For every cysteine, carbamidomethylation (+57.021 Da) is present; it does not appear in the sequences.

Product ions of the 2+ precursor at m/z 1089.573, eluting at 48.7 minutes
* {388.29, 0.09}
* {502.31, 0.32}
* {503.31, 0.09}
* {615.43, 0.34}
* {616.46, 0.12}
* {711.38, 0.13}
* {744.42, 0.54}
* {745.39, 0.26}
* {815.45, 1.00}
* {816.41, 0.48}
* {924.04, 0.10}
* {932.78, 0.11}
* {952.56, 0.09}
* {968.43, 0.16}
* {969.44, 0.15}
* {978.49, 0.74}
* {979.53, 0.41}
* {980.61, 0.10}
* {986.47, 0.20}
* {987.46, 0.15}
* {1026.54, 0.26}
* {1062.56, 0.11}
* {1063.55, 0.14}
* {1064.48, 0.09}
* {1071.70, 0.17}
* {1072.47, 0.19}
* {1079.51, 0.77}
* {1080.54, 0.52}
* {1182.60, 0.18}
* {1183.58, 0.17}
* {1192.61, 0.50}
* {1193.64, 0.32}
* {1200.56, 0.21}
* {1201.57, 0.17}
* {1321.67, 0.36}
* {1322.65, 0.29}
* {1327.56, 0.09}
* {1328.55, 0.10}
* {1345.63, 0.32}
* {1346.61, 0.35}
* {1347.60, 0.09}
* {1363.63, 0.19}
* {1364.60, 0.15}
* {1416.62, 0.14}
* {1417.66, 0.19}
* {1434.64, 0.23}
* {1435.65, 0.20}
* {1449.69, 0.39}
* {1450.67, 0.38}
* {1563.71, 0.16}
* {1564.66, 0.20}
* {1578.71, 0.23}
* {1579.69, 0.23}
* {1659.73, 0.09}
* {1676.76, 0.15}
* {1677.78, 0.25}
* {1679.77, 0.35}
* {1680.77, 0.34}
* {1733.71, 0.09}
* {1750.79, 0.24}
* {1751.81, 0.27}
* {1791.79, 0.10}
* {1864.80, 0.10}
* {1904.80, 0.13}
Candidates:
1) NSILATEQEITYAELNLQK (99%)
PTMs: none; Calculated mass: 2177.1216 Da; Matched intensity: 82%; Cleavages seen: 14 of 18; Measured neutral mass: 2177.131 Da; Residues the ladder does not order: N1-I3, L17-K19
Fragment annotation:
* {388.29, 0.09} y_3
* {502.31, 0.32} y_4
* {503.31, 0.09} y_4+i
* {615.43, 0.34} y_5
* {616.46, 0.12} y_5+i
* {711.38, 0.13} b_7-H2O
* {744.42, 0.54} y_6
* {745.39, 0.26} y_6+i
* {815.45, 1.00} y_7
* {816.41, 0.48} y_7+i
* {924.04, 0.10} none
* {932.78, 0.11} y_16²⁺
* {952.56, 0.09} none
* {968.43, 0.16} b_9-H2O
* {969.44, 0.15} none
* {978.49, 0.74} y_8
* {979.53, 0.41} y_8+i
* {980.61, 0.10} none
* {986.47, 0.20} b_9
* {987.46, 0.15} b_9+i
* {1026.54, 0.26} none
* {1062.56, 0.11} y_9-NH3
* {1063.55, 0.14} none
* {1064.48, 0.09} none
* {1071.70, 0.17} none
* {1072.47, 0.19} none
* {1079.51, 0.77} y_9
* {1080.54, 0.52} none
* {1182.60, 0.18} b_11-H2O
* {1183.58, 0.17} none
* {1192.61, 0.50} y_10
* {1193.64, 0.32} y_10+i
* {1200.56, 0.21} b_11
* {1201.57, 0.17} b_11+i
* {1321.67, 0.36} y_11
* {1322.65, 0.29} y_11+i
* {1327.56, 0.09} none
* {1328.55, 0.10} none
* {1345.63, 0.32} b_12-H2O
* {1346.61, 0.35} b_12-NH3
* {1347.60, 0.09} b_12-NH3+i
* {1363.63, 0.19} b_12
* {1364.60, 0.15} b_12+i
* {1416.62, 0.14} b_13-H2O
* {1417.66, 0.19} b_13-NH3
* {1434.64, 0.23} b_13
* {1435.65, 0.20} b_13+i
* {1449.69, 0.39} y_12
* {1450.67, 0.38} y_12+i
* {1563.71, 0.16} b_14
* {1564.66, 0.20} b_14+i
* {1578.71, 0.23} y_13
* {1579.69, 0.23} y_13+i
* {1659.73, 0.09} b_15-NH3
* {1676.76, 0.15} b_15
* {1677.78, 0.25} none
* {1679.77, 0.35} y_14
* {1680.77, 0.34} y_14+i
* {1733.71, 0.09} none
* {1750.79, 0.24} y_15
* {1751.81, 0.27} y_15+i
* {1791.79, 0.10} none
* {1864.80, 0.10} none
* {1904.80, 0.13} none

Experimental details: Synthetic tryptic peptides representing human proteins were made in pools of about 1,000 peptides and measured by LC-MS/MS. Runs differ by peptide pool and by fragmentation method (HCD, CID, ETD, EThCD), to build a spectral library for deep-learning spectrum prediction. Sample details: run type: standard; material: synthetic tryptic peptide pool. Mass spectrometer Orbitrap Fusion ETD, fragmentation CID. Expect fragment mass errors of up to 0.5 m/z. Material: synthetic peptides.